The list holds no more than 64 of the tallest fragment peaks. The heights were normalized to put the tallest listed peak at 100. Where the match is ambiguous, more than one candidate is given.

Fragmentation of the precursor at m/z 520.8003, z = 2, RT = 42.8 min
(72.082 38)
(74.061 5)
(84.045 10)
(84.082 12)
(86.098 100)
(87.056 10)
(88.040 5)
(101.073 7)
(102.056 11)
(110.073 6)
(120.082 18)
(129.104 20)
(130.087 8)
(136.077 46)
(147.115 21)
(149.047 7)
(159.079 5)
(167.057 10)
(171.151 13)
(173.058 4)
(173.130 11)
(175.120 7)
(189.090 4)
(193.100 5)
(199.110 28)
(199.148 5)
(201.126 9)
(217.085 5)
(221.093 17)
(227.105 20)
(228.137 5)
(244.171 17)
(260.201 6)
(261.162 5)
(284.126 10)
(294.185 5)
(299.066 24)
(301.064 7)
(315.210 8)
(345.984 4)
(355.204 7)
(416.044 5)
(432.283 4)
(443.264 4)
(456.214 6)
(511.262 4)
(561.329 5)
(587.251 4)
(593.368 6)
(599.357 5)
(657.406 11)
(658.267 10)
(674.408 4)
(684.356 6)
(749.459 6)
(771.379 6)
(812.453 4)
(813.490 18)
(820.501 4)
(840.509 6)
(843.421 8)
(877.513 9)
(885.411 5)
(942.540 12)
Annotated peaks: 147.12 -> y1 +K, 294.19 -> y2 +F, 593.37 -> y5 +VTV, 749.46 -> y7 +GV, 820.50 -> y8 +A, 877.51 -> y9 +G, 221.09 -> b2 +YG, 129.10 -> y1-H2O, 130.09 -> y1-NH3, 193.10 -> a2, 228.14 -> int. AGV, 72.08 -> imm. V, 74.06 -> imm. T, 84.08 -> imm. K-NH3, 120.08 -> imm. F, 136.08 -> imm. Y
Possible peptides: {"YGAGVVTVFK": "90%"}
Chemical formula: C50H77N11O13
Precursor error: +15.2 ppm
Source protein: ADP-ribosylhydrolase ARH3 (ADPRS, Q9NX46)
Taxon: Homo sapiens
Termini: one end was not made by the enzyme
Residues whose order the peaks leave open: G4-V5, V6-V8

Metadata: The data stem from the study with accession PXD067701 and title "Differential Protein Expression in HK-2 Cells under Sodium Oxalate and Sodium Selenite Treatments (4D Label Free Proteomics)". The sample material stems from Homo sapiens. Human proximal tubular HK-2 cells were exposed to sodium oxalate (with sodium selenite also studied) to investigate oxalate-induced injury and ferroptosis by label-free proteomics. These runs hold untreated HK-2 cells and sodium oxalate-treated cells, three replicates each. Sample conditions: strain: HK-2; material: cells; treatment: sodium oxalate. Enzymatic digestion was performed using trypsin. Instrument and fragmentation method: Q Exactive, HCD.